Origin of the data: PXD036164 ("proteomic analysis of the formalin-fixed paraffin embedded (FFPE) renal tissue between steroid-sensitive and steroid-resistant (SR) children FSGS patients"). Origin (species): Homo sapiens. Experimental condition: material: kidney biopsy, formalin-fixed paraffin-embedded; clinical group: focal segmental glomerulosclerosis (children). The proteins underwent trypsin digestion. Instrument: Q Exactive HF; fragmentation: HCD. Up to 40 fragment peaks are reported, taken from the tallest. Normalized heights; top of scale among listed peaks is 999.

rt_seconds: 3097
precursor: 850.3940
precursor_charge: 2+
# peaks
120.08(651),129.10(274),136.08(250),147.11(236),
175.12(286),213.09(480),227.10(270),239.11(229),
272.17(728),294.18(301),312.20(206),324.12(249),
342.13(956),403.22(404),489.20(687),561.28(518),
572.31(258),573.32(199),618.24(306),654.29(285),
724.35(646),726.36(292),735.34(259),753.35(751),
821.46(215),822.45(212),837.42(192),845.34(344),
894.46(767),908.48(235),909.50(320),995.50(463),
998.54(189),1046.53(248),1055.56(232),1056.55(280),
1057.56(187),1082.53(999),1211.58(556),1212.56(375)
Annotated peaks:
mz,ion
175.12,y1
272.17,y2
403.22,y3
561.28,y5
724.35,y6
837.42,y7
894.46,y8
995.50,y9
1082.53,y10
1211.58,y11
227.10,b2
342.13,b3
489.20,b4
618.24,b5
324.12,b3-H2O
845.34,b8-H2O
213.09,int PD
120.08,F immonium
136.08,Y immonium
Likeliest peptide: [+27.9949]-TPDFESTGLYSAMPR
Reliability: highly likely, 85%
Other contenders: another sequence or form - less likely, 15%
Theoretical neutral mass: 1698.7559 Da
Mass error: +10.3 ppm
Cleavages seen: 12 of 14
Species: Homo sapiens
Precursor neutral mass: 1698.773 Da
Order not shown by the fragments: T1-P2, S11-A12